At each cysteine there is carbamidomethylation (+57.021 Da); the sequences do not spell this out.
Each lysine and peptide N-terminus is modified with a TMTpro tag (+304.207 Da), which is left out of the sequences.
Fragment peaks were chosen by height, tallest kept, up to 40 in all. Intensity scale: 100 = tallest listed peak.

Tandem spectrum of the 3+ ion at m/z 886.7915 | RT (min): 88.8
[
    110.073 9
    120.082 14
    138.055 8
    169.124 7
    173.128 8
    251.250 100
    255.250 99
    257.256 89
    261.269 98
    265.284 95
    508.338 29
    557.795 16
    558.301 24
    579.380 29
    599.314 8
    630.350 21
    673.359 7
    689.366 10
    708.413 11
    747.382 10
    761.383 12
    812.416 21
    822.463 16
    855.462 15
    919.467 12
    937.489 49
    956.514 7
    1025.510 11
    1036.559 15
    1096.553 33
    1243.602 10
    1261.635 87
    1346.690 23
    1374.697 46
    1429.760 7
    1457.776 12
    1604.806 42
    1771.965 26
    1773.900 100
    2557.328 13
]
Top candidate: THSPQTSAM(+15.99)LFTVDNEAGK, probability 0.99
Monoisotopic mass: 2657.3616 Da; Precursor error: -3.4 ppm; Protein: Alanine--tRNA ligase (Aars1, G3IG23); Protein's organism: Cricetulus griseus; Measured neutral mass: 2657.353 Da; Order not fixed by the main ion series: T1-S3, P4-Q5, S7-A8, G18-K19
Explained peaks: 508.338 (y2), 579.380 (y3), 708.413 (y4), 822.463 (y5), 937.489 (y6), 1036.559 (y7), 630.350 (b3), 855.462 (b5), 956.514 (b6), 557.795 (b8(2+)), 1261.635 (b9), 1374.697 (b10), 761.383 (b11(2+)), 919.467 (y6-18), 1096.553 (b8-18), 1243.602 (b9-18), 1457.776 (b11-64), 1604.806 (b12-18), 110.073 (H immonium), 120.082 (F immonium)

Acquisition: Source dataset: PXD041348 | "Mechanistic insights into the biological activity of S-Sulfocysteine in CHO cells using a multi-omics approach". The specimen is from Cricetulus griseus. Recorded for this sample: run type: fraction series; strain: CHO-K1 GS; material: cells; extract: tryptic peptides, high pH reversed-phase fraction; fraction: fraction 3. The digestion used trypsin. Instrument used: timsTOF Pro.